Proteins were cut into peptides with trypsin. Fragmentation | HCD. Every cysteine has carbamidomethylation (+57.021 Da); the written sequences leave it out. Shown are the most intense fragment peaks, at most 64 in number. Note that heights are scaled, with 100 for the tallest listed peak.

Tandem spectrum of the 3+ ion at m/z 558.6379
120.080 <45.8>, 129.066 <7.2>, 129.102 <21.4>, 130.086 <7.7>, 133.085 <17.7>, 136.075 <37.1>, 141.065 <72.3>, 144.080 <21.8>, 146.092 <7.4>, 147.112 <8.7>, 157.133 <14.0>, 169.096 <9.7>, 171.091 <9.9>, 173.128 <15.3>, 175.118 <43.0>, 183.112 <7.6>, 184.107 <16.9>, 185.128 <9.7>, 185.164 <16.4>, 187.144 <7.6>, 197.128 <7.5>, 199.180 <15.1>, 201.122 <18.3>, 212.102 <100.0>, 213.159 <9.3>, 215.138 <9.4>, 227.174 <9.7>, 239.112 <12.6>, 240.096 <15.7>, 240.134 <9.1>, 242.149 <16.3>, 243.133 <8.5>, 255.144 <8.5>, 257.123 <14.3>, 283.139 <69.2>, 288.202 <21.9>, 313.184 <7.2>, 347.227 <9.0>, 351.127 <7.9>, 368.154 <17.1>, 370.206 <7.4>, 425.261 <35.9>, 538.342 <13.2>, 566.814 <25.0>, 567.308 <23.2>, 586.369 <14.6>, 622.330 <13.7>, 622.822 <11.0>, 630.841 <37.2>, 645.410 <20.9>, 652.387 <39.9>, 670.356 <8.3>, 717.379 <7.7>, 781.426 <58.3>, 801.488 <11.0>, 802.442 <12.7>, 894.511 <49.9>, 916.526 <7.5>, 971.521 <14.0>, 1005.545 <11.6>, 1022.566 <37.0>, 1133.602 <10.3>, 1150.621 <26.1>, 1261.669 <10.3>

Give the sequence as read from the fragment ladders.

The precursor at m/z 558.6379, charge 3+, has a neutral mass of 1672.892 Da.

y ladder from the C-terminus, baseline water + proton = 19.018:
y1 175.118: +156.100 = R
y2 288.202: +113.084 = L/I
y3 425.261: +137.059 = H
y4 538.342: +113.081 = L/I
y5 652.387: +114.045 = N
y6 781.426: +129.039 = E
y7 894.511: +113.085 = L/I
y8 1022.566: +128.055 = Q
y9 1150.621: +128.055 = Q
Mass difference, last y ion to MH+: 523.28 = an unread stretch

In the b series, reading runs from the N-terminus and begins at a proton (1.007):
b1 141.065: +140.058 = P with the terminal +43.01
b2 212.102: +71.037 = A
b3 283.139: +71.037 = A

Across the two ladders, b 283.139 to the complement of y 1150.621: 241.15 = possibly L/I + Q (order not shown)

Result: [+43.0058]-PAA[241.15 Da]QQLENLHLR, incomplete where a mass is shown. Mass does not tell L from I, so L stands for either.

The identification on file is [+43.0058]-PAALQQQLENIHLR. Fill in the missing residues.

241.15 Da is LQ, whose residues add up to 241.143.
Its calculated mass is 1672.901 Da, and the precursor gives 1672.892.

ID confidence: almost certain
Fragment ions:
| m/z | ion |
|---|---|
| 175.118 | y1 |
| 288.202 | y2 |
| 425.261 | y3 |
| 538.342 | y4 |
| 652.387 | y5 |
| 781.426 | y6 |
| 894.511 | y7 |
| 1022.566 | y8 |
| 1150.621 | y9 |
| 141.065 | b1 |
| 212.102 | b2 |
| 283.139 | b3 |
| 1005.545 | y8-NH3 |
| 1133.602 | y9-NH3 |
| 566.814 | y9-H2O^2+ |
| 567.308 | y9-NH3^2+ |
| 1261.669 | y10-NH3 |
| 630.841 | y10-H2O^2+ |
| 184.107 | a2 |
| 255.144 | a3 |
| 157.133 | AL-CO internal |
| 185.128 | AL internal |
| 215.138 | LE-CO internal |
| 242.149 | LQ internal |
| 243.133 | LE internal |
| 257.123 | QQ internal |
| 313.184 | ALQ internal |
| 370.206 | LQQ internal |